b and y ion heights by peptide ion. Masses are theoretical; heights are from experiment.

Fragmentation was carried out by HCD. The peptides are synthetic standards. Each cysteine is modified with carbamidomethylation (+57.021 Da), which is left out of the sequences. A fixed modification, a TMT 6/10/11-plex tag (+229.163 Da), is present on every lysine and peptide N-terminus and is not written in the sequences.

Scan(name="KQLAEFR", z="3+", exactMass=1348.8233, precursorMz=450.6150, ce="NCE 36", peak_list=[(175.12, 65, "y1"), (294.22, 16, "b1^2+"), (322.19, 54, "y2"), (358.25, 33, "b2^2+"), (414.79, 40, "b3^2+"), (514.83, 100, "b5^2+"), (522.27, 18, "y4"), (587.43, 2, "b1"), (588.36, 23, "b6^2+"), (635.35, 13, "y5"), (715.49, 2, "b2"), (763.41, 15, "y6"), (1028.65, 2, "b5")])

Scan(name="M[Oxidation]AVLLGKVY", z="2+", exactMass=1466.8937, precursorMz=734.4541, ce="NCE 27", peak_list=[(377.21, 20, "b1"), (448.24, 14, "b2"), (547.31, 26, "b3"), (594.38, 53, "b7^2+"), (643.92, 100, "b8^2+"), (660.40, 21, "b4"), (695.43, 46, "y4"), (773.48, 24, "b5"), (808.51, 35, "y5"), (921.60, 46, "y6"), (1020.67, 28, "y7"), (1091.70, 43, "y8")])

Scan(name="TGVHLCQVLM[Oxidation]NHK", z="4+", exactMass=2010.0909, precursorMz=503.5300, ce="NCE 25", peak_list=[(257.17, 33, "y2^2+"), (312.69, 100, "b4^2+"), (314.19, 11, "y3^2+"), (369.23, 39, "b5^2+"), (376.28, 67, "y1"), (387.71, 11, "y4^2+"), (444.25, 11, "y5^2+"), (449.24, 28, "b6^2+"), (463.25, 33, "y9^3+"), (487.31, 72, "b3"), (493.79, 17, "y6^2+"), (508.94, 17, "y10^3+"), (545.95, 17, "b12^3+"), (557.82, 33, "y7^2+"), (562.81, 50, "b8^2+"), (619.35, 44, "b9^2+"), (624.37, 50, "b4"), (627.38, 22, "y3"), (637.83, 78, "y8^2+"), (692.87, 17, "b10^2+"), (694.37, 44, "y9^2+"), (749.89, 11, "b11^2+")])

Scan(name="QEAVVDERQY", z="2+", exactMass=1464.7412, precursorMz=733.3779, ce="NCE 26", peak_list=[(310.14, 1, "y2"), (358.23, 7, "b1"), (466.24, 7, "y3"), (487.27, 9, "b2"), (558.31, 6, "b3"), (578.81, 16, "b8^2+"), (595.28, 92, "y4"), (642.84, 9, "b9^2+"), (657.38, 13, "b4"), (710.31, 3, "y5"), (756.45, 11, "b5"), (809.38, 4, "y6"), (871.47, 100, "b6"), (908.45, 3, "y7"), (979.48, 10, "y8"), (1000.51, 8, "b7"), (1108.53, 8, "y9")])

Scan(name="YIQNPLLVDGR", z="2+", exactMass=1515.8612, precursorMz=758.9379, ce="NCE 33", peak_list=[(175.12, 8, "y1"), (232.14, 100, "y2"), (347.17, 5, "y3"), (393.23, 30, "b1"), (446.24, 4, "y4"), (506.32, 17, "b2"), (559.32, 4, "y5"), (634.38, 16, "b3"), (672.40, 2, "y6"), (748.42, 37, "b4"), (769.46, 16, "y7"), (845.47, 2, "b5"), (883.50, 9, "y8"), (958.56, 10, "b6"), (1011.56, 11, "y9"), (1071.64, 8, "b7"), (1124.64, 13, "y10"), (1170.71, 4, "b8"), (1285.74, 22, "b9"), (1342.76, 2, "b10")])

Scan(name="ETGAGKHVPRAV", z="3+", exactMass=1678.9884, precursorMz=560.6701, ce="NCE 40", peak_list=[(118.09, 1, "y1"), (345.22, 3, "y3"), (359.21, 24, "b1"), (442.28, 46, "y4"), (460.26, 6, "b2"), (501.80, 43, "b6^2+"), (517.28, 6, "b3"), (541.35, 12, "y5"), (546.85, 6, "y8^2+"), (570.33, 100, "b7^2+"), (582.36, 6, "y9^2+"), (588.32, 6, "b4"), (610.87, 15, "y10^2+"), (619.87, 55, "b8^2+"), (645.34, 3, "b5"), (661.40, 31, "y11^2+"), (668.39, 7, "b9^2+"), (678.40, 12, "y6")])

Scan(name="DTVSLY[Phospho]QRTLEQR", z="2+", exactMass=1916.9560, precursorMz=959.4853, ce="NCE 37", peak_list=[(175.12, 56, "y1"), (303.18, 96, "y2"), (345.20, 100, "b1"), (432.22, 9, "y3"), (446.24, 60, "b2"), (545.31, 59, "b3"), (632.35, 32, "b4"), (646.35, 29, "y5"), (687.34, 14, "b9^2+"), (736.87, 5, "y11^2+"), (745.43, 21, "b5"), (787.39, 60, "y12^2+"), (808.40, 15, "b11^2+"), (872.43, 20, "b12^2+"), (988.46, 8, "b6"), (1173.54, 6, "y8"), (1272.62, 7, "b8"), (1373.67, 11, "b9"), (1573.77, 8, "y12"), (1615.79, 8, "b11")])

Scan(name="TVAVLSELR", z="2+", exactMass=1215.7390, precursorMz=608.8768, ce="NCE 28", peak_list=[(175.12, 27, "y1"), (288.20, 100, "y2"), (331.22, 15, "b1"), (430.29, 10, "b2"), (501.32, 10, "b3"), (504.28, 2, "y4"), (600.39, 41, "b4"), (617.36, 5, "y5"), (713.48, 14, "b5"), (716.43, 4, "y6"), (787.47, 10, "y7"), (800.51, 7, "b6"), (886.54, 10, "y8"), (929.55, 40, "b7"), (1042.63, 7, "b8")])

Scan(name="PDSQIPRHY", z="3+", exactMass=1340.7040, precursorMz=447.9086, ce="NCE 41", peak_list=[(182.08, 16, "y1"), (286.65, 9, "y4^2+"), (319.14, 30, "y2"), (442.25, 86, "b2"), (475.24, 6, "y3"), (512.29, 12, "b7^2+"), (529.28, 49, "b3"), (572.29, 100, "y4"), (657.34, 44, "b4"), (685.38, 8, "y5"), (770.42, 4, "b5"), (813.44, 1, "y6")])

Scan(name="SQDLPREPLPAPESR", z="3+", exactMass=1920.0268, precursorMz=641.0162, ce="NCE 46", peak_list=[(175.12, 30, "y1"), (244.63, 1, "y4^2+"), (262.15, 49, "y2"), (317.20, 10, "b1"), (328.67, 1, "y6^2+"), (391.19, 1, "y3"), (445.26, 11, "b2"), (463.77, 6, "b6^2+"), (528.29, 6, "b7^2+"), (559.28, 11, "y5"), (560.29, 100, "b3"), (576.31, 6, "y10^2+"), (576.81, 7, "b8^2+"), (624.84, 3, "y11^2+"), (633.36, 10, "b9^2+"), (656.34, 32, "y6"), (673.37, 29, "b4"), (681.38, 8, "y12^2+"), (681.88, 10, "b10^2+"), (717.40, 4, "b11^2+"), (769.42, 7, "y7"), (770.42, 3, "b5"), (866.47, 24, "y8"), (995.52, 6, "y9"), (1248.67, 3, "y11")])

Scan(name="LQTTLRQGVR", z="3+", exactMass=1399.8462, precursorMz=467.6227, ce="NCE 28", peak_list=[(175.12, 76, "y1"), (274.19, 4, "y2"), (308.19, 3, "y5^2+"), (331.21, 14, "y3"), (343.25, 12, "b1"), (364.73, 9, "y6^2+"), (459.27, 31, "y4"), (465.78, 6, "y8^2+"), (471.31, 22, "b2"), (471.80, 29, "b6^2+"), (529.81, 18, "y9^2+"), (535.83, 7, "b7^2+"), (564.34, 36, "b8^2+"), (572.36, 17, "b3"), (613.87, 100, "b9^2+"), (673.41, 20, "b4")])